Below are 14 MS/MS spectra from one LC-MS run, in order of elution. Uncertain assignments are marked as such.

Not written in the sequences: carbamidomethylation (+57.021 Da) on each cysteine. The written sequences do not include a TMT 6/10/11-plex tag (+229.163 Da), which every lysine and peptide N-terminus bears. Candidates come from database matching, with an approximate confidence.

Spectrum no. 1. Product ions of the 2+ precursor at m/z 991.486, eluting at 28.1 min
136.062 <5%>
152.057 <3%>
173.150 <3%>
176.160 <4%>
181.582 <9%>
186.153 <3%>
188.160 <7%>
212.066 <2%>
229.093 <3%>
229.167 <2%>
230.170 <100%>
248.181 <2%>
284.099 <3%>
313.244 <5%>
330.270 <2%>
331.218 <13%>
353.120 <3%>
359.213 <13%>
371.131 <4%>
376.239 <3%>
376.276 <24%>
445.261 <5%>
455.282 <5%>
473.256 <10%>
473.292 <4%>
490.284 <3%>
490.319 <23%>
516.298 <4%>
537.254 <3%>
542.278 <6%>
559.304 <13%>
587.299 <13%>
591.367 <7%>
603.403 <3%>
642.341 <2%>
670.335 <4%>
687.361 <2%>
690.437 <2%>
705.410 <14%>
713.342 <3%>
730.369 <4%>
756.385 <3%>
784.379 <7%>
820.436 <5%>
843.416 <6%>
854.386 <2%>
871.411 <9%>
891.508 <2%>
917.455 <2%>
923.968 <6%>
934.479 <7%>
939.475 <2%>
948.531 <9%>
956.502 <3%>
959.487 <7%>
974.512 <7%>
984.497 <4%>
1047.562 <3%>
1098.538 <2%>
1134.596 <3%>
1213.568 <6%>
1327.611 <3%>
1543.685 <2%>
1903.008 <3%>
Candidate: ENNM[+15.9949]NSINDNTNK [almost certain]
Share of listed intensity explained: 67%; Bond coverage: 11 of 12; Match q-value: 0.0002; Stretches of unproven order: M4-N5
Assignments:
  230.170 whole tag
  331.218 a1
  359.213 b1
  376.276 y1
  445.261 a2
  473.256 b2
  473.292 y2-NH3
  490.319 y2
  559.304 a3
  587.299 b3
  591.367 y3
  670.335 b4-CH4SO
  705.410 y4
  784.379 b5-CH4SO
  820.436 y5
  871.411 b6-CH4SO
  917.455 y6-NH3
  934.479 y6
  959.487 precursor-CH4SO++
  984.497 b7-CH4SO
  1047.562 y7
  1098.538 b8-CH4SO
  1134.596 y8
  1213.568 b9-CH4SO
  1327.611 b10-CH4SO

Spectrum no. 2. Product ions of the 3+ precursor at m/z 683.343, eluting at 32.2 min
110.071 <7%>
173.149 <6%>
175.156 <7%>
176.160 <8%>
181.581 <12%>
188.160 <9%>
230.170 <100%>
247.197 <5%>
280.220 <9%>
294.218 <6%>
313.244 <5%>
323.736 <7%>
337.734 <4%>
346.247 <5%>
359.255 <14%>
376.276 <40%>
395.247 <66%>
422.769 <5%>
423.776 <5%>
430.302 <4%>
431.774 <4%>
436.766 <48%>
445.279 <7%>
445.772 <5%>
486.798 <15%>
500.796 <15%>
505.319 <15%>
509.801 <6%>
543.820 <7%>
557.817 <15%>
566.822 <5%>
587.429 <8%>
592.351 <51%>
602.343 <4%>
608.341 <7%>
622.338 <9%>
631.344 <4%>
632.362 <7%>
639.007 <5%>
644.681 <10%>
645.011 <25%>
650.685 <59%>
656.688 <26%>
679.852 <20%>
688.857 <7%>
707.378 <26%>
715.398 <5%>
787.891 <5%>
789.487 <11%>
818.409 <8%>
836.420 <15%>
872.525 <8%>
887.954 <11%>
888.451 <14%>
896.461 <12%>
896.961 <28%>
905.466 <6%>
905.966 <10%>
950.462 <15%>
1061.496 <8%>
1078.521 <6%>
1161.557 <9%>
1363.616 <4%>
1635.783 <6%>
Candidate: KSDT[+79.9663]QNEDSEK [almost certain]
Share of listed intensity explained: 62%; Bond coverage: 10 of 10; Stretches of unproven order: none
Assignments:
  230.170 whole tag
  294.218 b1++
  337.734 b2++
  376.276 y1
  395.247 b3++
  436.766 b4-H3PO4++
  500.796 b5-H3PO4++
  505.319 y2
  557.817 b6-H3PO4++
  587.429 b1
  592.351 y3
  622.338 b7-H3PO4++
  650.685 precursor-H3PO4+++
  679.852 b8-H3PO4++
  707.378 y4
  787.891 b10-H3PO4++
  789.487 b3
  818.409 y5-H2O
  836.420 y5
  872.525 b4-H3PO4
  950.462 y6
  1061.496 y7-NH3
  1078.521 y7
  1161.557 y8-H3PO4
  1363.616 y10-H3PO4

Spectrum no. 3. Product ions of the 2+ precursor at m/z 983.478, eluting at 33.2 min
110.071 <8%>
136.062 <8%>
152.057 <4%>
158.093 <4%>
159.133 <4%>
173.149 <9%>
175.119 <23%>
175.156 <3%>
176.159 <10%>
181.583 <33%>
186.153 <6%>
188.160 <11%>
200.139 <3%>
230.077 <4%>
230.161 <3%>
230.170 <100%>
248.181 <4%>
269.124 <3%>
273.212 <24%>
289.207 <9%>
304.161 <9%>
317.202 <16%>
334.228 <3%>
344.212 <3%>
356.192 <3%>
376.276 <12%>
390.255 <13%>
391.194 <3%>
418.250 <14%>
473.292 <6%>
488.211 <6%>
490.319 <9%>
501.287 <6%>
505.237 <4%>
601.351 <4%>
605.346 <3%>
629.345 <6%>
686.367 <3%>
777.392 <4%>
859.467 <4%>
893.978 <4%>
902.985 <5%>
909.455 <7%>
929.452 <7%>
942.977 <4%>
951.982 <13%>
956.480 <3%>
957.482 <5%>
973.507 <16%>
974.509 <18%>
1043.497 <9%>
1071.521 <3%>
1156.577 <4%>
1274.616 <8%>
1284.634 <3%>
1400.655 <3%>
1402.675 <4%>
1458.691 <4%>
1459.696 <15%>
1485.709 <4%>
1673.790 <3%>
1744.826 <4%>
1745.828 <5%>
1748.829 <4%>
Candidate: STM[+15.9949]QGQDNIQINSER [almost certain]
Share of listed intensity explained: 51%; Bond coverage: 8 of 14; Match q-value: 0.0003; Stretches of unproven order: M3-D7, I9-I11
Assignments:
  158.093 y1-NH3
  175.119 y1
  230.170 whole tag
  289.207 a1
  304.161 y2
  317.202 b1
  356.192 int NIQ
  390.255 a2
  391.194 y3
  418.250 b2
  488.211 y4-NH3
  501.287 b3-CH4SO
  505.237 y4
  629.345 b4-CH4SO
  686.367 b5-CH4SO
  859.467 y7
  929.452 b7-CH4SO
  956.480 y8-NH3
  973.507 y8
  974.509 y8 isotope
  1043.497 b8-CH4SO
  1156.577 b9-CH4SO
  1284.634 b10-CH4SO

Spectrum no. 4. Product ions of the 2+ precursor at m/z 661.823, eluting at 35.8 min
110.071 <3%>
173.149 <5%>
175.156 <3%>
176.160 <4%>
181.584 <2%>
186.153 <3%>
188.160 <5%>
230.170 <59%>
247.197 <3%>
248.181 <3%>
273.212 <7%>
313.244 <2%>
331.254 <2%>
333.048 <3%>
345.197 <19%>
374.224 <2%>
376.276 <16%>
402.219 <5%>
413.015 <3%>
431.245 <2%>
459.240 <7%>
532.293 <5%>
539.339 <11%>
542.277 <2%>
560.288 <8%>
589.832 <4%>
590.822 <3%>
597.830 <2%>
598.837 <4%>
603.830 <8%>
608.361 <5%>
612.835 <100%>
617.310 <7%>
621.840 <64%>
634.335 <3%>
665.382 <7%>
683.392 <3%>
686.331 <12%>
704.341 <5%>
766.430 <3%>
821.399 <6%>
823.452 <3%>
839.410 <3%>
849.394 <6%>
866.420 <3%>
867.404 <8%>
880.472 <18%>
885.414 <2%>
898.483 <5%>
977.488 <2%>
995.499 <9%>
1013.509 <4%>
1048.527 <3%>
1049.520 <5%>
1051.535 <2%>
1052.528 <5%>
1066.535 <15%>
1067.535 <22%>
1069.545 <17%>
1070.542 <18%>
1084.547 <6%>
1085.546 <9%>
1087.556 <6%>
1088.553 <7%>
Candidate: DGGTGS[+79.9663]YK [almost certain]
Share of listed intensity explained: 49%; Bond coverage: 7 of 7; Stretches of unproven order: none
Assignments:
  230.170 whole tag
  345.197 b1
  374.224 a2
  376.276 y1
  402.219 b2
  431.245 a3
  459.240 b3
  532.293 a4
  539.339 y2
  542.277 b4-H2O
  560.288 b4
  608.361 y3-H3PO4
  612.835 precursor-H3PO4++
  617.310 b5
  665.382 y4-H3PO4
  686.331 b6-H3PO4
  766.430 y5-H3PO4
  823.452 y6-H3PO4
  849.394 b7-H3PO4
  880.472 y7-H3PO4

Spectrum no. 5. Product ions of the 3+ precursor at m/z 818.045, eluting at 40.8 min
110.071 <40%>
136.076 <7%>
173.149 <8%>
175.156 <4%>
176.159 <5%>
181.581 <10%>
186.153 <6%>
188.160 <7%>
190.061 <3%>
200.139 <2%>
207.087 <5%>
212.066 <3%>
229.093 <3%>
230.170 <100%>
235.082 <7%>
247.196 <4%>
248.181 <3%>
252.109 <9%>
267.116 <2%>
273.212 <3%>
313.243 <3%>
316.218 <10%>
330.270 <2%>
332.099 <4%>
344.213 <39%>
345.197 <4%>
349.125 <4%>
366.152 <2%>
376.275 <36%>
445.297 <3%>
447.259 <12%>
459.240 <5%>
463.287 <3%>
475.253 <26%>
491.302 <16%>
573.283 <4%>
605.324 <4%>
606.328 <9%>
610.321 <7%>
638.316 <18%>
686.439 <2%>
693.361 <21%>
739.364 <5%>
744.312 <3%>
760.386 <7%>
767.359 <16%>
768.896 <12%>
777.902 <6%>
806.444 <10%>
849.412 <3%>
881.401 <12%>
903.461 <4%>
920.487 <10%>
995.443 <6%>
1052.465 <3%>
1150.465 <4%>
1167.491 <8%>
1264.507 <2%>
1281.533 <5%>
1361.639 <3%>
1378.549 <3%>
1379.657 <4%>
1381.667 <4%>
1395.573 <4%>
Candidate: NMYENNGDNNHNISDDK [almost certain]
Share of listed intensity explained: 75%; Bond coverage: 16 of 16; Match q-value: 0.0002; Stretches of unproven order: none
Assignments:
  110.071 Imm-H
  136.076 Imm-Y
  229.093 int NN
  230.170 whole tag
  252.109 int NH
  316.218 a1
  344.213 b1
  366.152 int NNH
  376.275 y1
  447.259 a2
  475.253 b2
  491.302 y2
  606.328 y3
  610.321 a3
  638.316 b3
  693.361 y4
  739.364 a4
  767.359 b4
  806.444 y5
  881.401 b5
  903.461 y6-NH3
  920.487 y6
  995.443 b6
  1052.465 b7
  1150.465 b8-NH3
  1167.491 b8
  1264.507 b9-NH3
  1281.533 b9
  1378.549 b10-NH3
  1395.573 b10

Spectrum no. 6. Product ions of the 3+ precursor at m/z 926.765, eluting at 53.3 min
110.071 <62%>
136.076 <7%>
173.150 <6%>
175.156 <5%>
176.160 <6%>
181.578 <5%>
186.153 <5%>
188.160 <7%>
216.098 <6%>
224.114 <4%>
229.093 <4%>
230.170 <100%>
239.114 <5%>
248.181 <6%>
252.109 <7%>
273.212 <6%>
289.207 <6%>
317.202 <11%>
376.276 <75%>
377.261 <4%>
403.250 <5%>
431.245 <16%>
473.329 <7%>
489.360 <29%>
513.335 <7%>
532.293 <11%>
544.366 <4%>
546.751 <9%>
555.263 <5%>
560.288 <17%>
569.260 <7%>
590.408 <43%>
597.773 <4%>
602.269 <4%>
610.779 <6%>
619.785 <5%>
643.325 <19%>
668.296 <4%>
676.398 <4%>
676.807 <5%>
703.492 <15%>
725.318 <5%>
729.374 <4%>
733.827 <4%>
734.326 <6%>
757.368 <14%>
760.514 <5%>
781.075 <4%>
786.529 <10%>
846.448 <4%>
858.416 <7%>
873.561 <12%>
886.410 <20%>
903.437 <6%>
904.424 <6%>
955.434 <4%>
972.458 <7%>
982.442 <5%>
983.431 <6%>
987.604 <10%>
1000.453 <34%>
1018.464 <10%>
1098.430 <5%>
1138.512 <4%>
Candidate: SNET[+79.9663]NENHTNNYNSM[+15.9949]ITIK [almost certain]
Share of listed intensity explained: 76%; Bond coverage: 8 of 18; Stretches of unproven order: T4-N7, H8-M15
Assignments:
  110.071 Imm-H
  136.076 Imm-Y
  216.098 int TN
  224.114 int NH-CO
  229.093 int NN
  230.170 whole tag
  239.114 int HT
  252.109 int NH
  289.207 a1
  317.202 b1
  376.276 y1
  403.250 a2
  431.245 b2
  489.360 y2
  532.293 a3
  560.288 b3
  569.260 b8-H3PO4++
  590.408 y3
  619.785 b9-H3PO4++
  643.325 b4-H3PO4
  676.807 b10-H3PO4++
  703.492 y4
  733.827 b11-H3PO4++
  734.326 b11-H3PO4++ isotope
  757.368 b5-H3PO4
  786.529 y5-CH4SO
  873.561 y6-CH4SO
  886.410 b6-H3PO4
  987.604 y7-CH4SO
  1000.453 b7-H3PO4
  1098.430 b7

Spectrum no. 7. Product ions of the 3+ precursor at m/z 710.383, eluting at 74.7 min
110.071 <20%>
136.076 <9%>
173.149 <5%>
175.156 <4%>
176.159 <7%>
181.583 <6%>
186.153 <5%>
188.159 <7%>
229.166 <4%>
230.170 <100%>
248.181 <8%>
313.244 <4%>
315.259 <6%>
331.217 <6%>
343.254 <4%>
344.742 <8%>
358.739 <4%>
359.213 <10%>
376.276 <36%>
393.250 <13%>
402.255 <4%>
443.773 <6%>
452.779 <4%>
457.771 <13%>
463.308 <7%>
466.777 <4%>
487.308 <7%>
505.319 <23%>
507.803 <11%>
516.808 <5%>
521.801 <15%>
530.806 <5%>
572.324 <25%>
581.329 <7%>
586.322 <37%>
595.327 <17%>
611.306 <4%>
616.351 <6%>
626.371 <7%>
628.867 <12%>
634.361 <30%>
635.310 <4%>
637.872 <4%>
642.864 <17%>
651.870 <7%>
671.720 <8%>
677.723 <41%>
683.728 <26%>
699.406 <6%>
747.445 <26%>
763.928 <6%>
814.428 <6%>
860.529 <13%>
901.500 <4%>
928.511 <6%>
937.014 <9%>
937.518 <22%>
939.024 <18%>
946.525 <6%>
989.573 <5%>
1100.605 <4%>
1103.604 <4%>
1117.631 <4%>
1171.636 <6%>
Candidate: EKS[+79.9663]EQELLEEK [almost certain]
Share of listed intensity explained: 56%; Bond coverage: 9 of 10; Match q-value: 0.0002; Stretches of unproven order: S3-E4
Assignments:
  230.170 whole tag
  331.217 a1
  358.739 b2++
  359.213 b1
  376.276 y1
  393.250 b3-H3PO4++
  457.771 b4-H3PO4++
  487.308 y2-H2O
  505.319 y2
  521.801 b5-H3PO4++
  586.322 b6-H3PO4++
  616.351 y3-H2O
  634.361 y3
  635.310 b6++
  642.864 b7-H3PO4++
  677.723 precursor-H3PO4+++
  699.406 b8-H3PO4++
  747.445 y4
  763.928 b9-H3PO4++
  860.529 y5
  989.573 y6
  1100.605 y7-NH3
  1117.631 y7
  1171.636 b6-H3PO4

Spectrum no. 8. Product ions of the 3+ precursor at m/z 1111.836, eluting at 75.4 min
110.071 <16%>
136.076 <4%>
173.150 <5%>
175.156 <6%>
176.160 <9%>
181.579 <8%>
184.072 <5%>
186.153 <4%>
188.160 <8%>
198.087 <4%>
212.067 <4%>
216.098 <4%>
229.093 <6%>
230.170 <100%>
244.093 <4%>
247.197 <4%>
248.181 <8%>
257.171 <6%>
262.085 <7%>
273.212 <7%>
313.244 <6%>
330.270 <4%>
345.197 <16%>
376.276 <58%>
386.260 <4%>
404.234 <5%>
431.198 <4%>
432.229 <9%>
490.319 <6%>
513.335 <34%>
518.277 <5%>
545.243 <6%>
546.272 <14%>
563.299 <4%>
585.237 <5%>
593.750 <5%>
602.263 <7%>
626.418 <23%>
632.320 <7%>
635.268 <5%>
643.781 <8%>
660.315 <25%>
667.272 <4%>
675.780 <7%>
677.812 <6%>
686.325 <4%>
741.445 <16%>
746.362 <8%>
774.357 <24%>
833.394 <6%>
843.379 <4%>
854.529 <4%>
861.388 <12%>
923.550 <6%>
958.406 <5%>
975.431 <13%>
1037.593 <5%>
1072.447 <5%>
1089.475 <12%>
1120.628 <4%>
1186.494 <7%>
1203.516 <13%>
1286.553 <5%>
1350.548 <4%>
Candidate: DSNNNSNNNM[+15.9949]IIM[+15.9949]TNEMNS[+79.9663]IDLHK [almost certain]
Share of listed intensity explained: 76%; Bond coverage: 15 of 23; Stretches of unproven order: I11-S19
Assignments:
  110.071 Imm-H
  198.087 int TN-H2O
  216.098 int TN
  229.093 int NN
  230.170 whole tag
  244.093 int NE
  257.171 y2++
  262.085 int NM[+15.9949]
  345.197 b1
  376.276 y1
  404.234 a2
  432.229 b2
  513.335 y2
  518.277 a3
  546.272 b3
  626.418 y3
  632.320 a4
  660.315 b4
  741.445 y4
  746.362 a5
  774.357 b5
  833.394 a6
  843.379 b6-H2O
  854.529 y5
  861.388 b6
  923.550 y6-H3PO4
  958.406 b7-NH3
  975.431 b7
  1037.593 y7-H3PO4
  1072.447 b8-NH3
  1089.475 b8
  1186.494 b9-NH3
  1203.516 b9
  1286.553 b10-CH4SO
  1350.548 b10

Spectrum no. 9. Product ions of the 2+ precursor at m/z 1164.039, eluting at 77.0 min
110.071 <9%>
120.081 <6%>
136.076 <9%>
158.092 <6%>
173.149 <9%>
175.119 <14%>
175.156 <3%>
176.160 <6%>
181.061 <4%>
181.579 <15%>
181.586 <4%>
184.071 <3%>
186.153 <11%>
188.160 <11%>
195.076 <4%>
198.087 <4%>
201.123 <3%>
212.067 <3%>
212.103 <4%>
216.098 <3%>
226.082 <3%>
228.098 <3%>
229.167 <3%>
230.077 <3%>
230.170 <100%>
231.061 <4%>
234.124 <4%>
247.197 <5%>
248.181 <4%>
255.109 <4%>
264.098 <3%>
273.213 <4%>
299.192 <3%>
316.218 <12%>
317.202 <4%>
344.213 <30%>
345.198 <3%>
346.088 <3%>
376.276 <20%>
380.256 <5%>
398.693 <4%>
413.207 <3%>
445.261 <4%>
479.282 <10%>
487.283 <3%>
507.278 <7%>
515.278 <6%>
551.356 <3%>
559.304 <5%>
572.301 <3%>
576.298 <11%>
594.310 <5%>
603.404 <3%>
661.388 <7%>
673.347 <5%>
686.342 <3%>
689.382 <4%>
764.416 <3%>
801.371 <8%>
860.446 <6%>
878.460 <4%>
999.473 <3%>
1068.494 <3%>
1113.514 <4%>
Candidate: NYSLGNLS[+79.9663]TGTTSQGSTSSR [about even] / NYSLGNLST[+79.9663]GTTSQGSTSSR [less likely] / NYSLGNLSTGTTSQGSTSS[+79.9663]R [less likely]
Assignments (first sequence):
  136.076 Imm-Y
  158.092 y1-NH3
  175.119 y1
  230.170 whole tag
  316.218 a1
  344.213 b1
  479.282 a2
  507.278 b2
  576.298 b3-H2O
  594.310 b3
  689.382 b4-H2O
  764.416 b5
  860.446 b6-H2O
  878.460 b6
  1068.494 y11

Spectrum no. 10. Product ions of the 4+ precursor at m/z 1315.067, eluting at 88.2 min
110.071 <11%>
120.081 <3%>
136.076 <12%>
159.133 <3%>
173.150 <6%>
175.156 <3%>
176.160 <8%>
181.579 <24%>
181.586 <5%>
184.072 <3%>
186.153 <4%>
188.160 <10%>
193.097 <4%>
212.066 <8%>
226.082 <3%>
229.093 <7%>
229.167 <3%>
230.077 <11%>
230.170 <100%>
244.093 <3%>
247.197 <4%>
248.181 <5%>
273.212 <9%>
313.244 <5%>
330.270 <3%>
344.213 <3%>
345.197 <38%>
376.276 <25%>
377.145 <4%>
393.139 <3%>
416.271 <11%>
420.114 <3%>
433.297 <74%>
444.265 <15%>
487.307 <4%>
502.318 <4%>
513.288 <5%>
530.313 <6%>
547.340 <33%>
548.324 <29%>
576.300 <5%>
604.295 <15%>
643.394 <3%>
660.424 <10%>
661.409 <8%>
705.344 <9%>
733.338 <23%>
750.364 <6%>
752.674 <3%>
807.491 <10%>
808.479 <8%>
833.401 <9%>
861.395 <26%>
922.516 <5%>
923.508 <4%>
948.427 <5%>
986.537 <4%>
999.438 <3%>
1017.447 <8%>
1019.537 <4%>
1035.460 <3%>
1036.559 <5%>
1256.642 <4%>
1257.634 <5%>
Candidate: DVCEQSS[+79.9663]M[+15.9949]HEKEENELNDNNVNDENNNMNGYNDFINGK [about even] / DVCEQSS[+79.9663]MHEKEENELNDNNVNDENNNM[+15.9949]NGYNDFINGK [less likely]
Assignments (first sequence):
  110.071 Imm-H
  120.081 Imm-F
  136.076 Imm-Y
  226.082 int EN-H2O
  229.093 int NN
  230.077 int ND
  230.170 whole tag
  244.093 int EN
  345.197 b1
  376.276 y1
  377.145 int NDF
  393.139 int YND
  416.271 a2
  433.297 y2
  444.265 b2
  487.307 int EK
  530.313 y3-NH3
  547.340 y3
  576.300 a3
  604.295 b3
  643.394 y4-NH3
  660.424 y4
  705.344 a4
  733.338 b4
  807.491 y5
  833.401 a5
  861.395 b5
  922.516 y6
  948.427 b6
  1017.447 b7-H3PO4
  1019.537 y7-NH3
  1035.460 y16-H2O++
  1036.559 y7
  1256.642 y9
  1257.634 y9 isotope

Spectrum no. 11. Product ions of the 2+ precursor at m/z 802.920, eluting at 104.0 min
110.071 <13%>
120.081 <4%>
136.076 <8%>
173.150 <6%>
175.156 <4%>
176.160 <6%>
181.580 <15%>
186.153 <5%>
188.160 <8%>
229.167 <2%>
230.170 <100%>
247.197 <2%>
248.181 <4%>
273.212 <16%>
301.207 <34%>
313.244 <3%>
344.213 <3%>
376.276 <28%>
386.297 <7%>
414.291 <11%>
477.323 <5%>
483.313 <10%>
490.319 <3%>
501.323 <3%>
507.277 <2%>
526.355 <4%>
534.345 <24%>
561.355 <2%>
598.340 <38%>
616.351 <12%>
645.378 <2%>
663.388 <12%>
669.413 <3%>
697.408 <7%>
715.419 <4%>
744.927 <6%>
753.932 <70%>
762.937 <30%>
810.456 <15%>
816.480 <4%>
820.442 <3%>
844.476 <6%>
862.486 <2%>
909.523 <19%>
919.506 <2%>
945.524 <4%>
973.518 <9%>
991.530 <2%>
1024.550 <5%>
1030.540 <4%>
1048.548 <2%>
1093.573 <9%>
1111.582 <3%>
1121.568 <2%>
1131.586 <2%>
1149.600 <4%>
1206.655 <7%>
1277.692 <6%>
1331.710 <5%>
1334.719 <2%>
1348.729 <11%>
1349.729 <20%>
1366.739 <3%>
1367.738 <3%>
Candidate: AIS[+79.9663]DVFEGTK [almost certain]
Share of listed intensity explained: 66%; Bond coverage: 9 of 9; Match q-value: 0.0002; Stretches of unproven order: none
Assignments:
  120.081 Imm-F
  230.170 whole tag
  273.212 a1
  301.207 b1
  376.276 y1
  386.297 a2
  414.291 b2
  477.323 y2
  483.313 b3-H3PO4
  534.345 y3
  598.340 b4-H3PO4
  645.378 y4-H2O
  663.388 y4
  697.408 b5-H3PO4
  753.932 precursor-H3PO4++
  810.456 y5
  844.476 b6-H3PO4
  909.523 y6
  973.518 b7-H3PO4
  1024.550 y7
  1030.540 b8-H3PO4
  1093.573 y8-H3PO4
  1131.586 b9-H3PO4
  1206.655 y9-H3PO4

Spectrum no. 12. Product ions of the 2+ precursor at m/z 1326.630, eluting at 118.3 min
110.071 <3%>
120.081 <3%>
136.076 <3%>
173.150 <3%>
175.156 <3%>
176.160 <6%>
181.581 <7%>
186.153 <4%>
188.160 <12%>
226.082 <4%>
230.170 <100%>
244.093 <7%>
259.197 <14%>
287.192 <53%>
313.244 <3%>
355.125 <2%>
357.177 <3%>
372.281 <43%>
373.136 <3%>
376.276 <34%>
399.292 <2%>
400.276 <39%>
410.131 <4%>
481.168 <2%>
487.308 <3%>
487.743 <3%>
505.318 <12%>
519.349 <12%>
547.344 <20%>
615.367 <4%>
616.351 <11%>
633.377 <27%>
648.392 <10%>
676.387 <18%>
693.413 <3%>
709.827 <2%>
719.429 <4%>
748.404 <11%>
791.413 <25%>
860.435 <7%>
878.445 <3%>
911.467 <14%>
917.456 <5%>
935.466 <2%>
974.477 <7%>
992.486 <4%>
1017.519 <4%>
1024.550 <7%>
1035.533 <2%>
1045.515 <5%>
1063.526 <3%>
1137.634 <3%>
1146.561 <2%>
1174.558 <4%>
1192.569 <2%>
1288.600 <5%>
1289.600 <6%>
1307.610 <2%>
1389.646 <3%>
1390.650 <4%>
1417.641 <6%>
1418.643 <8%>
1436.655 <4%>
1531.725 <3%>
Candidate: GIFEDS[+79.9663]GGAENEIIYDQEK [almost certain]
Share of listed intensity explained: 84%; Bond coverage: 12 of 18; Stretches of unproven order: S6-E12
Assignments:
  120.081 Imm-F
  136.076 Imm-Y
  226.082 int EN-H2O
  230.170 whole tag
  244.093 int EN
  259.197 a1
  287.192 b1
  355.125 int ENE-H2O
  357.177 int NEI
  372.281 a2
  373.136 int ENE
  376.276 y1
  400.276 b2
  487.308 y2-H2O
  505.318 y2
  519.349 a3
  547.344 b3
  615.367 y3-H2O
  616.351 y3-NH3
  633.377 y3
  648.392 a4
  676.387 b4
  748.404 y4
  791.413 b5
  860.435 b6-H3PO4
  911.467 y5
  917.456 b7-H3PO4
  974.477 b8-H3PO4
  1024.550 y6
  1045.515 b9-H3PO4
  1137.634 y7
  1174.558 b10-H3PO4
  1288.600 b11-H3PO4
  1289.600 b11-H3PO4 isotope
  1417.641 b12-H3PO4
  1418.643 b12-H3PO4 isotope

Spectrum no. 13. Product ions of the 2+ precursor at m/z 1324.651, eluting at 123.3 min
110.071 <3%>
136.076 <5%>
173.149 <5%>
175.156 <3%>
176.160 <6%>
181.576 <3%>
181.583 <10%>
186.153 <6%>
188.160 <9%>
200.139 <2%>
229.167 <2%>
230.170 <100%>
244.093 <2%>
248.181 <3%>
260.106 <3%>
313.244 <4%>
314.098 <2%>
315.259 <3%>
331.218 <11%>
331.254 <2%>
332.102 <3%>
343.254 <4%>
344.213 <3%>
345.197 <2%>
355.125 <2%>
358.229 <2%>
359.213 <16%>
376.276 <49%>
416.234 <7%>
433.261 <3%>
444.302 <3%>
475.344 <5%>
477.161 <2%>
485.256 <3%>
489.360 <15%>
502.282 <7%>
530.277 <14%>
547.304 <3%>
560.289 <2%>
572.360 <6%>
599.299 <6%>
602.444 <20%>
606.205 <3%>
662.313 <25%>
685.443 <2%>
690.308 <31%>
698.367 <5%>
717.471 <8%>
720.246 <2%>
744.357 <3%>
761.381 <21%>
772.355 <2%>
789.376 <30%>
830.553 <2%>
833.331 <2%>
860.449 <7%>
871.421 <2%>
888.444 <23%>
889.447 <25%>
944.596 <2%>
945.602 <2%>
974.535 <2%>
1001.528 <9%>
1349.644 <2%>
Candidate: EGNCVVIY[+79.9663]SDEENIDLLK [about even] / EGNCVVIYS[+79.9663]DEENIDLLK [about even]
Assignments (first sequence):
  136.076 Imm-Y
  230.170 whole tag
  244.093 int EN
  260.106 int CV
  331.218 a1
  332.102 int GNC
  359.213 b1
  376.276 y1
  416.234 b2
  489.360 y2
  502.282 a3
  530.277 b3
  602.444 y3
  662.313 a4
  690.308 b4
  717.471 y4
  761.381 a5
  772.355 b5-NH3
  789.376 b5
  830.553 y5
  860.449 a6
  871.421 b6-NH3
  888.444 b6
  889.447 b6 isotope
  944.596 y6
  945.602 y6 isotope
  1001.528 b7

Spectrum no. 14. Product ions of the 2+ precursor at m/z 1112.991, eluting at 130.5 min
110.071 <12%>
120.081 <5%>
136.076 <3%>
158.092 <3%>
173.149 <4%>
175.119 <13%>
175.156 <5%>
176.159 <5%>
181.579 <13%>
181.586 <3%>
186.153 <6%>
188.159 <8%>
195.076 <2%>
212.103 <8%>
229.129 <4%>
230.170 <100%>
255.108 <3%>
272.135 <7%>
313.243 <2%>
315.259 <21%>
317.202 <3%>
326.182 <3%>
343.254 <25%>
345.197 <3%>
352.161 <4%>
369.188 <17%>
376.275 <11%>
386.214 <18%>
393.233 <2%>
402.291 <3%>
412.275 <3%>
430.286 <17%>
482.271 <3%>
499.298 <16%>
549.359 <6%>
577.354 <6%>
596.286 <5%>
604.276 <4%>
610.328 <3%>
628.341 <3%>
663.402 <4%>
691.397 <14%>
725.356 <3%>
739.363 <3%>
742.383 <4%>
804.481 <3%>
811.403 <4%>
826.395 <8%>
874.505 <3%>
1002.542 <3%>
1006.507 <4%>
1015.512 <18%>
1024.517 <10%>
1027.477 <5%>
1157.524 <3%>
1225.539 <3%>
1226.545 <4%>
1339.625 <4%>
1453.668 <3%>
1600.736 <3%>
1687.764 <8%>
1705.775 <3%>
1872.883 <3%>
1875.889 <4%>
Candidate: ISFNLS[+79.9663]ESES[+79.9663]NELPNR [highly likely] / ISFNLS[+79.9663]ES[+79.9663]ESNELPNR [less likely]
Share of listed intensity explained: 62%; Bond coverage: 10 of 15; Stretches of unproven order: S6-S10, P14-N15
Assignments (first sequence):
  120.081 Imm-F
  158.092 y1-NH3
  175.119 y1
  212.103 int PN
  230.170 whole tag
  272.135 y2-NH3
  315.259 a1
  343.254 b1
  369.188 y3-NH3
  386.214 y3
  402.291 a2
  412.275 b2-H2O
  430.286 b2
  482.271 y4-NH3
  499.298 y4
  549.359 a3
  577.354 b3
  610.328 y5-H2O
  628.341 y5
  663.402 a4
  691.397 b4
  725.356 y6-NH3
  742.383 y6
  804.481 b5
  811.403 y7-H3PO4
  1002.542 b7-H3PO4
  1027.477 y9-H3PO4

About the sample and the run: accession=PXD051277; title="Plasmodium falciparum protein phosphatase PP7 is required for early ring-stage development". Derived from Plasmodium falciparum 3D7. The study examines the role of the calcium-dependent phosphatase PP7 in asexual blood-stage Plasmodium falciparum using a rapamycin-inducible DiCre gene disruption line. Schizonts from vehicle (DMSO) and rapamycin-treated PP7-HA:loxP parasites (five replicates each) were pooled into one TMT10plex set for phosphoproteomics, so each run mixes both conditions. Sample conditions: strain: 3D7 DiCre PP7-HA:loxP; material: schizonts (saponin-lysed parasite pellet); medium: RPMI 1640 with Albumax II in human erythrocytes; extract: SMOAC phosphopeptide enrichment, basic reversed-phase fractionation; tmt channels: vehicle (DMSO) vs rapamycin-induced PP7 disruption, 5 each; fraction: fraction 4. Peptides were generated by digestion with trypsin. These are HCD spectra acquired on Orbitrap Eclipse.